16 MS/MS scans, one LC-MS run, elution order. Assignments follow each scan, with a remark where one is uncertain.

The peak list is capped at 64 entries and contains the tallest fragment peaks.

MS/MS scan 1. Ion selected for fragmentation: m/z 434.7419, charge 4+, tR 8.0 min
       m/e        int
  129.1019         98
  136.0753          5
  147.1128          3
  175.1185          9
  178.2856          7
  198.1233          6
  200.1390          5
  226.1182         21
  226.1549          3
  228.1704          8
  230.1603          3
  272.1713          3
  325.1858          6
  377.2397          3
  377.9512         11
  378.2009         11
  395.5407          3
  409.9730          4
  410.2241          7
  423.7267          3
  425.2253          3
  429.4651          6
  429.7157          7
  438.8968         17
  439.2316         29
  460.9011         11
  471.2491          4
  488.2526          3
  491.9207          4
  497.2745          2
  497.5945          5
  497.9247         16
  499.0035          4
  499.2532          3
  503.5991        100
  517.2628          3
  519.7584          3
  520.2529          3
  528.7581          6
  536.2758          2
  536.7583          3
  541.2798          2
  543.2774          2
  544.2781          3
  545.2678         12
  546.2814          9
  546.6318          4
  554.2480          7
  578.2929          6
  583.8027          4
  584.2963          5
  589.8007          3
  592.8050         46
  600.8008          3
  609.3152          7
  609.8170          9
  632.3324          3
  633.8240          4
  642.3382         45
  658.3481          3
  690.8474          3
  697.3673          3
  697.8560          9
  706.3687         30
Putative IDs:
  VKPQVPAERDREPSK, 90%
PTMs: none
Elemental formula: C74H126N24O24
Peak labels: 129.10: y1-H2O, 147.11: y1, 228.17: b2, 325.19: internal PQV, 377.95: y13++++, 378.20: y13++++ isotope, 395.54: y10+++, 409.97: y14++++, 410.22: y14++++ isotope, 471.25: y12+++, 503.60: y13+++, 544.28: y9++, 583.80: y10-H2O++, 584.30: y10-NH3++, 592.81: y10++, 633.82: y11-NH3++, 642.34: y11++, 697.37: y12-H2O++, 697.86: y12-NH3++, 706.37: y12++

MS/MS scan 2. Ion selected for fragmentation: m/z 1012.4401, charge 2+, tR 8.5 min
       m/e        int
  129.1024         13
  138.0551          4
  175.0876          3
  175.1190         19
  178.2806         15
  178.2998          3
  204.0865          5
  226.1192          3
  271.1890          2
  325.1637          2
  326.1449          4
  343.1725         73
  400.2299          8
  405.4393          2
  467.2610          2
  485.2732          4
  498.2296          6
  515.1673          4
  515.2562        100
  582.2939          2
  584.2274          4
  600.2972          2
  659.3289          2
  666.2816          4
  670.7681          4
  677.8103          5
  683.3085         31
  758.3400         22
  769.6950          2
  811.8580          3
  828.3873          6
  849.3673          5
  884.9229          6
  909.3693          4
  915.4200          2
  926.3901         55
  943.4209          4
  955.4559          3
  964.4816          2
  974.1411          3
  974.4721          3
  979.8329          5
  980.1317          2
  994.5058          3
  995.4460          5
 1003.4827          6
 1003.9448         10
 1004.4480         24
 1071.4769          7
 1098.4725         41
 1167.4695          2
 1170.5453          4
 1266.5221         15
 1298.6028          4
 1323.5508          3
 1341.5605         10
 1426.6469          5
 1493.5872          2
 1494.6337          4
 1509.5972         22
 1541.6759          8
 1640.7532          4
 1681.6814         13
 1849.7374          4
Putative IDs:
  RADPQDGADPQDGADPQDR, 90%
PTMs: none
Elemental formula: C79H122N28O35
Peak labels: 175.12: y1, 226.12: internal PQ, 325.16: b3-H2O, 326.14: b3-NH3, 343.17: b3, 498.23: y4-NH3, 515.26: y4, 584.23: internal PQDGAD, 666.28: b6-NH3, 683.31: b6, 758.34: y7, 909.37: b9-NH3, 926.39: b9, 1098.47: y10, 1266.52: b12, 1323.55: b13, 1341.56: y13, 1509.60: b15, 1681.68: y16, 1849.74: b18

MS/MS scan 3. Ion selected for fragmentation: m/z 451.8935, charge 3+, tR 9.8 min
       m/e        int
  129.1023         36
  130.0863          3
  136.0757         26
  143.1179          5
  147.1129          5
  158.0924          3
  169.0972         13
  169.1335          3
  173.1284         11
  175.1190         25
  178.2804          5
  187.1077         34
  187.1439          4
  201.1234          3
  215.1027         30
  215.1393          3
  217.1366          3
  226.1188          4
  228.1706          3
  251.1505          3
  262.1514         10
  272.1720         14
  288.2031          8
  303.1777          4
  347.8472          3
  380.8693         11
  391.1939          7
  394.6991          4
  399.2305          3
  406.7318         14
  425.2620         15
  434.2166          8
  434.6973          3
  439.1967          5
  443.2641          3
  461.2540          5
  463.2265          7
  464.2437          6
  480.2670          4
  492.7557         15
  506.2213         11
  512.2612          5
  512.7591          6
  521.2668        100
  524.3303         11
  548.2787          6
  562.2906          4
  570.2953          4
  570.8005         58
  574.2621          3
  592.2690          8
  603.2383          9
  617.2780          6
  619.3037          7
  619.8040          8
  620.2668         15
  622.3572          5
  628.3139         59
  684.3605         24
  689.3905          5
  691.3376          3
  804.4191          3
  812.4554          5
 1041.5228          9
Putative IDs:
  VKLETYNDESR, 90%
PTMs: none
Elemental formula: C57H92N16O22
Peak labels: 136.08: immonium Y, 158.09: y1-NH3, 175.12: y1, 228.17: b2, 262.15: y2, 391.19: y3, 506.22: y4, 603.24: y5-NH3, 620.27: y5
Likely co-fragmented peptide: VDVGGDKC[Carbamidomethyl]VHLR [z=3] - 215.10: b2, 288.20: y2, 425.26: y3, 524.33: y4, 684.36: y5, 812.46: y6, 1041.52: y9

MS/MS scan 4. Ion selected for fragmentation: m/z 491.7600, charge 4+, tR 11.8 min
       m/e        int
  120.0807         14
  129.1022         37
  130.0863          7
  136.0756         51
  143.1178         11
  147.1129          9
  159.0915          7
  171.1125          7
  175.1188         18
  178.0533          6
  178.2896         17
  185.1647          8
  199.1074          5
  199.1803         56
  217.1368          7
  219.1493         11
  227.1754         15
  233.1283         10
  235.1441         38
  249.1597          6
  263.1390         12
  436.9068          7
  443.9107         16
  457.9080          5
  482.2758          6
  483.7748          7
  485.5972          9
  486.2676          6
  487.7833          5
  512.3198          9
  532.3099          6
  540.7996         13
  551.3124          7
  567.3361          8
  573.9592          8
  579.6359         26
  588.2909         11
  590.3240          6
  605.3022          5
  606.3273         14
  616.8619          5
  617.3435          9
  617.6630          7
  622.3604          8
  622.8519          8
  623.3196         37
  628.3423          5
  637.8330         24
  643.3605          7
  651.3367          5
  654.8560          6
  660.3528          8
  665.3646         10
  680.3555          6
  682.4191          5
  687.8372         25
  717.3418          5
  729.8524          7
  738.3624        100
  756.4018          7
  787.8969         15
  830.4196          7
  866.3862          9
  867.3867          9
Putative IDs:
  LIYVTEGSMNKRPYHR, 90%
PTMs: none
Elemental formula: C87H138N26O24S
Peak labels: 136.08: immonium Y, 175.12: y1, 199.18: a2, 227.18: b2, 623.32: y10++, 687.84: y11++, 729.85: y12-NH3++, 738.36: y12++, 787.90: y13++

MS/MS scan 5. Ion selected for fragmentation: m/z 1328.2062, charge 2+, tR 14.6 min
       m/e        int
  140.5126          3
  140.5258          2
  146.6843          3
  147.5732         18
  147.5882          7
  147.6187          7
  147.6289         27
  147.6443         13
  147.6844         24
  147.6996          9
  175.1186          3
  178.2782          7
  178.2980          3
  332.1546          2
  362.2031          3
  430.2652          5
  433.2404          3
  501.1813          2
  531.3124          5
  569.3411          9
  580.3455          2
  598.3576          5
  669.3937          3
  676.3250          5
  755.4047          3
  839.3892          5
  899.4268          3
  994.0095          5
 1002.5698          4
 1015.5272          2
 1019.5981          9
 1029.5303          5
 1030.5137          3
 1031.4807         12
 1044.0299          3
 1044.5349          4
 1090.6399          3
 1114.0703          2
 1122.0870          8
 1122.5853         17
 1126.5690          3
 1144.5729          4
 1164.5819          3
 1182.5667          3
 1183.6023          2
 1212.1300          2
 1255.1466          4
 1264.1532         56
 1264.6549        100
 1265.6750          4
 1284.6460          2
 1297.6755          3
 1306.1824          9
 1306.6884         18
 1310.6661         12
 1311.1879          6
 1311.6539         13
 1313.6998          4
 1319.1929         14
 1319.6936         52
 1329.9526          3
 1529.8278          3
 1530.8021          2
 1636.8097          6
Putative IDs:
  IVAERPGTNSTGPGPMAPPRAPGPLSK, 90%
PTMs: none
Elemental formula: C115H191N35O35S
Peak labels: 569.34: b5, 580.35: y6-H2O, 598.36: y6, 669.39: y7, 994.01: b20++, 1002.57: y10-NH3, 1019.60: y10, 1029.53: b21++, 1044.03: y22++, 1044.53: y22++ isotope, 1090.64: y11, 1122.09: y23++, 1122.59: y23++ isotope, 1126.57: b11, 1183.60: b12, 1255.15: b26++, 1319.19: precursor-H2O++, 1319.69: precursor-NH3++, 1529.83: y16, 1636.81: b17

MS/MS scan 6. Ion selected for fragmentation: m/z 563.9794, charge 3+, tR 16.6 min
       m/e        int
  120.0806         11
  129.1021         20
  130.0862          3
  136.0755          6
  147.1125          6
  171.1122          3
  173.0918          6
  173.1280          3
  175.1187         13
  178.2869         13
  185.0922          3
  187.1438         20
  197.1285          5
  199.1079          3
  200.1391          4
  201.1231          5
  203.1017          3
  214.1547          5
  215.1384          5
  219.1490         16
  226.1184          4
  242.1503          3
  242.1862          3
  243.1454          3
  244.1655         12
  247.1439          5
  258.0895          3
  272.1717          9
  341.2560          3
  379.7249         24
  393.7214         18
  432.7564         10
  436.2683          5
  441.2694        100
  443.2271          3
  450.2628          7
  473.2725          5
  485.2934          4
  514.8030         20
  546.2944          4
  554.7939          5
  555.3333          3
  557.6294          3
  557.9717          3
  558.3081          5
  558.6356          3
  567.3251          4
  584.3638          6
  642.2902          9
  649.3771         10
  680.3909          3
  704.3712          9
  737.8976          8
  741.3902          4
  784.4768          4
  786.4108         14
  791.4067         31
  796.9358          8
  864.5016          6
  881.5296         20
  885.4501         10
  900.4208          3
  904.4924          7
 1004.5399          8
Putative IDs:
  TLDLNKPGLYTPQTK selected as M+1, 80%
  other, 20%
Peak labels: 129.10: y1-H2O, 130.09: y1-NH3, 136.08: immonium Y, 147.11: y1, 187.14: a2, 197.13: b2-H2O, 215.14: b2, 473.27: y4, 557.97: precursor-NH3+++, 558.31: b10++, 680.39: y12++, 737.90: y13++, 1004.54: y9

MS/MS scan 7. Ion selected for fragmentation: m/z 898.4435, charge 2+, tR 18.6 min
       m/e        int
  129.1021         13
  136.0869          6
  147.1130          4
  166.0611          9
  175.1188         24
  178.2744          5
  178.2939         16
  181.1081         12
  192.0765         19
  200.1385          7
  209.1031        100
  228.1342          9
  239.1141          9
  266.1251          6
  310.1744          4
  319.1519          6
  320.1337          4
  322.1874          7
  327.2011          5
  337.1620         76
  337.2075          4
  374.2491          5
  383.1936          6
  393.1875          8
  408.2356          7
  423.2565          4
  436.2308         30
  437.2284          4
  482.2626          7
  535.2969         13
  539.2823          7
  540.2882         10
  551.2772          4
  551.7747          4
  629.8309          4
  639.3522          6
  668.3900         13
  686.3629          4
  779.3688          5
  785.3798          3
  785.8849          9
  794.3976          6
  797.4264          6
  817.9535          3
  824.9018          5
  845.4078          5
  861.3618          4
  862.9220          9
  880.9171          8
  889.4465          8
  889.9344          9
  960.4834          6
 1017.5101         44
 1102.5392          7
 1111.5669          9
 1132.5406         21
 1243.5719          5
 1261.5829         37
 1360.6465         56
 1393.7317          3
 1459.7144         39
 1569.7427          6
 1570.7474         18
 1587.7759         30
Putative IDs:
  AHQVVEDGYEFFAKR, 99%
PTMs: none
Elemental formula: C82H118N22O24
Peak labels: 175.12: y1, 181.11: a2, 200.14: internal AK, 209.10: b2, 228.13: internal QV, 266.13: internal HQ, 319.15: b3-H2O, 320.13: b3-NH3, 327.20: internal QVV, 337.16: b3, 374.25: y3, 408.24: a4, 436.23: b4, 535.30: b5, 668.39: y5, 779.37: b7, 785.38: y13-H2O++, 785.88: y13-NH3++, 794.40: y13++, 797.43: y6, 862.92: y14++, 889.45: precursor-H2O++, 889.93: precursor-NH3++, 960.48: y7, 1017.51: y8, 1132.54: y9, 1243.57: y10-H2O, 1261.58: y10, 1360.65: y11, 1459.71: y12, 1570.75: y13-NH3, 1587.78: y13

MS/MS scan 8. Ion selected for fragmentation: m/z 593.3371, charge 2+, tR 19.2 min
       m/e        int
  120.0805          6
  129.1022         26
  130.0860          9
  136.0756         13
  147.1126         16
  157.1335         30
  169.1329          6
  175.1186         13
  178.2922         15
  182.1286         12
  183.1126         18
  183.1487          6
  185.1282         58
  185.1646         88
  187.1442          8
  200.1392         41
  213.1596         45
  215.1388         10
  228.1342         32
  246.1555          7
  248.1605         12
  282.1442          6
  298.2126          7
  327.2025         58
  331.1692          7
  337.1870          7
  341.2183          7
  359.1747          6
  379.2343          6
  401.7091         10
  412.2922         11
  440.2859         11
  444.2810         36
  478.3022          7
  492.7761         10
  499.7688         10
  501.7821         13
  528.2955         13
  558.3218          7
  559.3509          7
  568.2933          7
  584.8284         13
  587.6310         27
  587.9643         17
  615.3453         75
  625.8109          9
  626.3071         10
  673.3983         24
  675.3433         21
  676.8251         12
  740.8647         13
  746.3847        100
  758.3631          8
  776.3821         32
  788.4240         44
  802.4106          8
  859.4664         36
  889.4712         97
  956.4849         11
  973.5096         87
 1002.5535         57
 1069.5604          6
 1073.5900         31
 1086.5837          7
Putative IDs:
  VLNLMGNPVTK, 99%
PTMs: none
Elemental formula: C52H92N14O15S
Peak labels: 129.10: y1-H2O, 130.09: y1-NH3, 147.11: y1, 185.16: a2, 200.14: internal LN-CO, 213.16: b2, 228.13: internal LN, 248.16: y2, 327.20: b3, 341.22: internal LNL, 359.17: internal NLM, 412.29: a4, 440.29: b4, 444.28: y4, 558.32: y5, 584.83: precursor-NH3++, 615.35: y6, 746.38: y7, 859.47: y8, 956.48: y9-NH3, 973.51: y9, 1069.56: y10-NH3
Likely co-fragmented peptide: IALTDNSLIAR [z=2] - 175.12: y1, 185.13: b2, 246.16: y2, 298.21: b3, 559.35: y5, 673.40: y6, 788.42: y7, 889.47: y8, 1002.55: y9, 1073.59: y10

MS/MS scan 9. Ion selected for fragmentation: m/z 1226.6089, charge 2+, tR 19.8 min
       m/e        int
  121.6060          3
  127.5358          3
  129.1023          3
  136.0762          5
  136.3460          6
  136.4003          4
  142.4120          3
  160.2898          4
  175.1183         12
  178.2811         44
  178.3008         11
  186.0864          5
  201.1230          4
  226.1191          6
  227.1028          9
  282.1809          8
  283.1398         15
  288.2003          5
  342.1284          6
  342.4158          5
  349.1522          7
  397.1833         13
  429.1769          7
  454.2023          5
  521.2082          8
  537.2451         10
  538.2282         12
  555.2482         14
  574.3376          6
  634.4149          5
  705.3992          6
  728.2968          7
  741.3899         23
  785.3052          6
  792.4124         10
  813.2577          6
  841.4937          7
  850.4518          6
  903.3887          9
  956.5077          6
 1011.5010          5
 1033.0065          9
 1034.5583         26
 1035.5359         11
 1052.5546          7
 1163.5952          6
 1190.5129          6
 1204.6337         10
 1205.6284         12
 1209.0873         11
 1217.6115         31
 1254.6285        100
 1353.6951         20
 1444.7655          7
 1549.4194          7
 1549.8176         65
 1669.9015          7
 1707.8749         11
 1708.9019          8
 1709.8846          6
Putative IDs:
  QGYPANNGTPVVPTTYSSSVSGIR, 90%
PTMs: none
Elemental formula: C106H166N30O37
Peak labels: 136.08: immonium Y, 175.12: y1, 186.09: b2, 283.14: internal PAN, 288.20: y2, 349.15: b3, 397.18: internal PANN, 429.18: b4-NH3, 454.20: internal PANNG, 555.25: internal PANNGT, 705.40: y7, 728.30: b7-NH3, 792.41: y8, 903.39: b9, 1052.55: y21++, 1217.61: precursor-H2O++, 1254.63: y12, 1353.70: y13, 1549.82: y15, 1707.87: y17

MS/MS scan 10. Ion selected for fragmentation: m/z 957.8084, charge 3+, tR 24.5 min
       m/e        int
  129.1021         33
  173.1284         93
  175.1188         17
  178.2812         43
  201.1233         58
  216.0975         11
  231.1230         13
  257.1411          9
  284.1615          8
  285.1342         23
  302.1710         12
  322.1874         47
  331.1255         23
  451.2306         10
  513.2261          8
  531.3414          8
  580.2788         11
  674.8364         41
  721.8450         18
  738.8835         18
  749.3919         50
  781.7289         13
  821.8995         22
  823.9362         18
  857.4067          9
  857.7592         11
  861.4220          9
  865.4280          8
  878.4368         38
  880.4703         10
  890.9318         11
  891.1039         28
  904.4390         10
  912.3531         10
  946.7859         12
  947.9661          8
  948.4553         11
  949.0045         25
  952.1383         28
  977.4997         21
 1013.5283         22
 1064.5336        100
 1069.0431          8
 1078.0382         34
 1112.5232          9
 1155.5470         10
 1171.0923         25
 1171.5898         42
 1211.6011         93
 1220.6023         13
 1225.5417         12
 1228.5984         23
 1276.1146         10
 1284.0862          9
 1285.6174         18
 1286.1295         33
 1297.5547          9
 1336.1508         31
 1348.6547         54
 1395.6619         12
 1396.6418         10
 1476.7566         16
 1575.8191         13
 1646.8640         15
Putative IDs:
  SLTNDWEEHLAVKHFSVEGQLEFR, 99%
PTMs: none
Elemental formula: C129H191N35O40
Peak labels: 173.13: a2, 175.12: y1, 201.12: b2, 216.10: internal TN, 257.14: internal HF-CO, 284.16: b3-H2O, 285.13: internal HF, 302.17: b3, 322.19: y2, 331.13: internal TND, 451.23: y3, 513.23: b5-H2O, 674.84: y11++, 738.88: y12++, 749.39: y6, 821.90: b14-H2O++, 823.94: y14++, 861.42: y7-NH3, 878.44: y7, 880.47: y15++, 891.10: y22+++, 904.44: b15++, 947.97: b16++, 949.00: y16++, 952.14: precursor-NH3+++, 977.50: y8, 1013.53: y17++, 1064.53: y9, 1069.04: y18-H2O++, 1078.04: y18++, 1171.09: y19++, 1171.59: y19++ isotope, 1211.60: y10, 1225.54: b10, 1228.60: y20++, 1285.62: y21++, 1286.13: y21++ isotope, 1336.15: y22++, 1348.65: y11, 1395.66: b12, 1476.76: y12, 1575.82: y13, 1646.86: y14

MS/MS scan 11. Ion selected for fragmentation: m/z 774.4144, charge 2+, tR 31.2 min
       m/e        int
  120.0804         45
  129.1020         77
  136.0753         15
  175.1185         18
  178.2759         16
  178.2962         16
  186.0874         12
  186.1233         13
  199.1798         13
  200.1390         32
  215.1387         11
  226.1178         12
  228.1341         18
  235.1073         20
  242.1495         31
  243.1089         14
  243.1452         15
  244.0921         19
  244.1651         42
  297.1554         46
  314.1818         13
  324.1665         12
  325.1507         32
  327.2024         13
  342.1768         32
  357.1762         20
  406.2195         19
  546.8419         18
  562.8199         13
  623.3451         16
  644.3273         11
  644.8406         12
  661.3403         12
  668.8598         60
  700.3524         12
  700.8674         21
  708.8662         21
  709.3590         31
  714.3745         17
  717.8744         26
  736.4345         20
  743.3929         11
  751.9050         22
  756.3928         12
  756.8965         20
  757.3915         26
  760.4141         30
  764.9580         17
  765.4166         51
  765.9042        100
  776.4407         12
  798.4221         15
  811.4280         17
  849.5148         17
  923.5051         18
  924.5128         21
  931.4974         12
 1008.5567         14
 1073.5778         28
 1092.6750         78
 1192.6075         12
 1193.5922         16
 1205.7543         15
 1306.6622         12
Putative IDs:
  KLSYAEVC[Carbamidomethyl]QKPPK, 55%
  other, 45%
Peak labels: 129.10: y1-H2O, 136.08: immonium Y, 244.17: y2, 644.33: b11-NH3++, 757.39: y6, 765.42: precursor-H2O++, 765.90: precursor-NH3++, 1306.66: y11

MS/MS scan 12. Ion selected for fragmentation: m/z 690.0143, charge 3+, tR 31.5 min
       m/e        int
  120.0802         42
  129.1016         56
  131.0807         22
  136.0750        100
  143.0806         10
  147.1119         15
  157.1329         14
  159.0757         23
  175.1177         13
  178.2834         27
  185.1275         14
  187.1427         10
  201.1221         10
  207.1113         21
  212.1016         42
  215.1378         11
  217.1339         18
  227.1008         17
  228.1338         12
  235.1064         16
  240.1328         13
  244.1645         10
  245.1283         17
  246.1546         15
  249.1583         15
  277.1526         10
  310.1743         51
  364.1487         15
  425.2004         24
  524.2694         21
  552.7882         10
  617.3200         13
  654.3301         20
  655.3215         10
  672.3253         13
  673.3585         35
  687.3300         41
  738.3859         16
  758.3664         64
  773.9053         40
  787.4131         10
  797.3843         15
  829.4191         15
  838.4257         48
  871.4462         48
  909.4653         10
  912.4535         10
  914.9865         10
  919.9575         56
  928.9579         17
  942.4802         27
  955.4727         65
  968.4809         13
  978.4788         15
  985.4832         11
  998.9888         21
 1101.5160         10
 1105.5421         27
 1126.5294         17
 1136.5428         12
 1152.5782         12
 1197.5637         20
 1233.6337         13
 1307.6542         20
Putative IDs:
  ASAYEALEKYALAYVDYK, 99%
PTMs: none
Elemental formula: C97H142N20O30
Peak labels: 129.10: y1-H2O, 131.08: a2, 136.08: immonium Y, 147.11: y1, 157.13: internal AL-CO, 159.08: b2, 185.13: internal AL, 207.11: internal AY-CO, 212.10: b3-H2O, 235.11: internal AY, 310.17: y2, 364.15: internal AYE, 425.20: y3, 524.27: y4, 617.32: y10++, 687.33: y5, 738.39: y12++, 758.37: y6, 773.91: y13++, 829.42: y14-H2O++, 838.43: y14++, 871.45: y7, 919.96: y15++, 942.48: y8, 955.47: y16++, 998.99: y17++, 1105.54: y9, 1126.53: b10, 1197.56: b11, 1233.63: y10

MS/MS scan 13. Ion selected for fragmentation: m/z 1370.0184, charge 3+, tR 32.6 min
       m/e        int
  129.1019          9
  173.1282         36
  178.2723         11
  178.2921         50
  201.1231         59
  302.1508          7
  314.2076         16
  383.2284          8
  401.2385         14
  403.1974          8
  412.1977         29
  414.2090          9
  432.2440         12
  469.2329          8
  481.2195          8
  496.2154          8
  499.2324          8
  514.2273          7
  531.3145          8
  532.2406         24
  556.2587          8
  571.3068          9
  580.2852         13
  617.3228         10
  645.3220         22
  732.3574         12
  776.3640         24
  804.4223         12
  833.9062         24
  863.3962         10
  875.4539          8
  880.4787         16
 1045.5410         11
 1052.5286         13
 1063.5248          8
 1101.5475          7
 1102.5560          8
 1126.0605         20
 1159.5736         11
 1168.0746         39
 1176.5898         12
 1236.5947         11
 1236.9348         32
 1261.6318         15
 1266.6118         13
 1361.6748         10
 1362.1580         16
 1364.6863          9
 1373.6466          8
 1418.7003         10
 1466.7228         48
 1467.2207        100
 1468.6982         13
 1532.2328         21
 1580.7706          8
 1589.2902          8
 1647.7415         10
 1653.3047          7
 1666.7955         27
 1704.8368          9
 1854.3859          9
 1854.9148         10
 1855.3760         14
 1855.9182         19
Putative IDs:
  TVISPGFTEIMPWQSVPLEESLPTC[Carbamidomethyl]QKGDTFTVGEVK, 90%
PTMs: carbamidomethylation on C25
Elemental formula: C184H287N43O59S2
Peak labels: 129.10: y1-H2O, 173.13: a2, 201.12: b2, 302.15: internal PGF, 314.21: b3, 383.23: b4-H2O, 401.24: b4, 403.20: internal PGFT, 412.20: internal PWQ, 432.24: y4, 499.23: internal PWQS, 531.31: y5, 532.24: internal PGFTE, 556.26: internal PLEES, 645.32: internal PGFTEI, 776.36: y14-H2O++, 833.91: y15++, 880.48: y8, 1045.54: b10, 1052.53: y10, 1159.57: y21-NH3++, 1168.07: y21++, 1176.59: b11, 1466.72: y26++, 1467.22: y26++ isotope, 1468.70: y13, 1532.23: y27++, 1653.30: y29++, 1666.80: y15, 1854.39: y33++

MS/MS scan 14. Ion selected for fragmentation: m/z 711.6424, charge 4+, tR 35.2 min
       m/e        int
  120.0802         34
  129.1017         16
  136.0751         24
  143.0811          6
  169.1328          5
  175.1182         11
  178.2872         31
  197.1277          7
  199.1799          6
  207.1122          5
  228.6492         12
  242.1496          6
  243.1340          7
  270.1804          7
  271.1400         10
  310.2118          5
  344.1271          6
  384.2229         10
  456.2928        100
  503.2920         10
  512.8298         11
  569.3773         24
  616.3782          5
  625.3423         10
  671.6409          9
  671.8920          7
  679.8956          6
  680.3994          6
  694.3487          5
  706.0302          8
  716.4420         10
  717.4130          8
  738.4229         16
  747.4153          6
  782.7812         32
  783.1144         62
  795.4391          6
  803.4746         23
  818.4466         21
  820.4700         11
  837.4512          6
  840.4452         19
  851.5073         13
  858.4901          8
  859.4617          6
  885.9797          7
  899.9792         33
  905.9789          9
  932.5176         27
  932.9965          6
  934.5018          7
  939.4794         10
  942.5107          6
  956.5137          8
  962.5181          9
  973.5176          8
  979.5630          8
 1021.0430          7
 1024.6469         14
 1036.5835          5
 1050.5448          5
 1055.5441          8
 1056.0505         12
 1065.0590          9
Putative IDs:
  LAFHGVLLQGLEDKNYIESFLPALR, 99%
PTMs: none
Elemental formula: C133H207N33O36
Peak labels: 120.08: immonium F, 136.08: immonium Y, 175.12: y1, 228.65: y4++, 242.15: internal LQ, 243.13: internal LE, 270.18: internal GVL, 456.29: y4, 569.38: y5, 625.34: b6, 716.44: y6, 738.42: b7, 803.47: y7, 818.45: b15++, 851.51: b8, 899.98: b16++, 932.52: y8, 933.00: y16++, 956.51: b17++, 979.56: b9, 1021.04: b18++, 1036.58: b10, 1055.54: b19-H2O++, 1056.05: b19-NH3++

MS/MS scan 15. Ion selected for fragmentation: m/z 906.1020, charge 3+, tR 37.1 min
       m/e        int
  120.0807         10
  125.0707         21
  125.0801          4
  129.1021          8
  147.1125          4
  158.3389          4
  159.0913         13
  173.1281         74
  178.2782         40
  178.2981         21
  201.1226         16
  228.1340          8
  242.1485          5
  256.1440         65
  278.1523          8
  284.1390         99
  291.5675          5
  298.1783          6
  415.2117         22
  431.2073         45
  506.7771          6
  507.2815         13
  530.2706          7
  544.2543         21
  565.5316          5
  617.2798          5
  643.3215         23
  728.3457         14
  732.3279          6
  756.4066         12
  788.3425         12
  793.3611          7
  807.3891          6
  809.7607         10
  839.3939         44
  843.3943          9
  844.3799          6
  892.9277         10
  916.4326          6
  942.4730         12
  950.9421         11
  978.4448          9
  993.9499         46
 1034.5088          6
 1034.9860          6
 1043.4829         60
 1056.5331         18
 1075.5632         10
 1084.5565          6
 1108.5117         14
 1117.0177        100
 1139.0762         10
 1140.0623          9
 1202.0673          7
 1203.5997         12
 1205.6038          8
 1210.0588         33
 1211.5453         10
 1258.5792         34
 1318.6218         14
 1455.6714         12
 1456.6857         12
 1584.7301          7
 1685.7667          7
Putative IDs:
  SIPWFVSDVTEHDFNWIVEHMK, 99%
PTMs: none
Elemental formula: C127H178N30O35S
Peak labels: 120.08: immonium F, 129.10: y1-H2O, 147.11: y1, 159.09: immonium W, 173.13: a2, 201.12: b2, 256.14: internal PW-CO, 278.15: y2, 284.14: internal PW, 298.18: b3, 415.21: y3, 431.21: internal PWF, 544.25: y4, 643.32: y5, 728.35: y11++, 756.41: y6, 839.39: y20+++, 843.39: y13++, 892.93: y14++, 942.47: y7, 993.95: y16++, 1034.99: y17-NH3++, 1043.48: y17++, 1056.53: y8, 1108.51: y18-NH3++, 1117.02: y18++, 1203.60: y9, 1210.06: y19++, 1211.55: b20-NH3++, 1258.58: y20++, 1318.62: y10, 1455.67: y11, 1456.69: y11 isotope, 1584.73: y12, 1685.77: y13

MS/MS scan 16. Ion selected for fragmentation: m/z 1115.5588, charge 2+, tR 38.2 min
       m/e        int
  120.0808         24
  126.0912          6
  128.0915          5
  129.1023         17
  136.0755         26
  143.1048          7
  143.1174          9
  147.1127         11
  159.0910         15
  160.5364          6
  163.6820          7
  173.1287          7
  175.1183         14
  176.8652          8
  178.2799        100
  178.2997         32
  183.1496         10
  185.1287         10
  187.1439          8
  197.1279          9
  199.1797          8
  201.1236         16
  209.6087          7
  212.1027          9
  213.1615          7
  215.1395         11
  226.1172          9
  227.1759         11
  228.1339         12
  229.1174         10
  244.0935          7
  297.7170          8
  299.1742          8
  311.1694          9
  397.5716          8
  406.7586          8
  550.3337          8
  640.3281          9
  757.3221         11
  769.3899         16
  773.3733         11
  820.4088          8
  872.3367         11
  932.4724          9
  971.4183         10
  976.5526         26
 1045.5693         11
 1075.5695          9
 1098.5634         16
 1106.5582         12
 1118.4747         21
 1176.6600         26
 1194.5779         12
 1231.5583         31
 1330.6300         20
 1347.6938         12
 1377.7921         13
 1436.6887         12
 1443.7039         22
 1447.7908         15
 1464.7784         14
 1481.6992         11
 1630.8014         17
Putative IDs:
  EFNPLSVLVLFVDYGC[Carbamidomethyl]TEK, 90%
PTMs: carbamidomethylation on C16
Elemental formula: C103H156N22O31S
Peak labels: 120.08: immonium F, 129.10: y1-H2O, 136.08: immonium Y, 147.11: y1, 757.32: y6, 769.39: b7-H2O, 872.34: y7, 971.42: y8, 1106.56: precursor-H2O++, 1118.47: y9, 1231.56: y10, 1330.63: y11, 1443.70: y12

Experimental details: Origin (species): Mus musculus. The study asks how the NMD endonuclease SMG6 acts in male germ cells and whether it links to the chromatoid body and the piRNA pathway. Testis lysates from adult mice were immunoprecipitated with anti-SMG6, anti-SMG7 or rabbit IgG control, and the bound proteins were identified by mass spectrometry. Experimental condition: material: chromatoid body from testis; genotype: Smg6 germ-cell conditional knockout (Ngn3-Cre); extract: DDX4 immunoprecipitation (chromatoid body isolation). The proteins were cleaved with trypsin. Instrument and fragmentation method: LTQ Orbitrap Elite, HCD.